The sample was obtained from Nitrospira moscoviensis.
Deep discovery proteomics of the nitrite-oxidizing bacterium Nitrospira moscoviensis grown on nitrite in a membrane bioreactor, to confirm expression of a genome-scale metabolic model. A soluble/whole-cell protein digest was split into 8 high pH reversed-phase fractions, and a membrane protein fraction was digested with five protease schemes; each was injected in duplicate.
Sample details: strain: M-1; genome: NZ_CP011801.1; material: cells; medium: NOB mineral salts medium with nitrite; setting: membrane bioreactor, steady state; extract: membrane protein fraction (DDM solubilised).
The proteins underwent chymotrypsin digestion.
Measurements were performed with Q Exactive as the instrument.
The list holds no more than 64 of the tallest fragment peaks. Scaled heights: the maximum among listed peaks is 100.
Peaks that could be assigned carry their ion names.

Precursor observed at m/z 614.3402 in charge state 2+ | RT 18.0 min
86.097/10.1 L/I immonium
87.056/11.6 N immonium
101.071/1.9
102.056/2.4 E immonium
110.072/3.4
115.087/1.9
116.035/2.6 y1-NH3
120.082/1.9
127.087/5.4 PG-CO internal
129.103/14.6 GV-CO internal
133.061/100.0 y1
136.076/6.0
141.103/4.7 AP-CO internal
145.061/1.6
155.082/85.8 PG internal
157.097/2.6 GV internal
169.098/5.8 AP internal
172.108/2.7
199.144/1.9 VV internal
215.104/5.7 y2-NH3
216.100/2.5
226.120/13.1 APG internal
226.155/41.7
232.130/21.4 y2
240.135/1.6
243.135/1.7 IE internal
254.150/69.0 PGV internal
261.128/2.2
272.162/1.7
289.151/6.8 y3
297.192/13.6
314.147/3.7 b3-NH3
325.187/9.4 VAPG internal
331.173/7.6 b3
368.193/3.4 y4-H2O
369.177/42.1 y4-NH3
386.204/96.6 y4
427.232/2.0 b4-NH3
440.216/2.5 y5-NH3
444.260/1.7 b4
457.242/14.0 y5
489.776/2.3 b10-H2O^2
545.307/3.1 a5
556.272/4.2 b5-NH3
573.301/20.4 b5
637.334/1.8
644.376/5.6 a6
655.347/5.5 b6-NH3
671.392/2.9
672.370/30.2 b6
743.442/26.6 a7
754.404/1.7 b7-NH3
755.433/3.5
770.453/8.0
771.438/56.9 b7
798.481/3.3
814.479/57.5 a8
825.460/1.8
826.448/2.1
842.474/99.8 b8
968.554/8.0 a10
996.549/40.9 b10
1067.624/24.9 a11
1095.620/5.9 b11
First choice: SSRIEVVAPGVN [very strong]
Modified residues: none
Elemental formula: C52H90N16O18
Theoretical neutral mass: 1226.6619 Da
Precursor error: +3.2 ppm
Intensity explained: 90%
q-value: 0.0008
From protein: ATP synthase subunit alpha (atpA, A0A0K2G725)
Precursor neutral mass: 1226.666 Da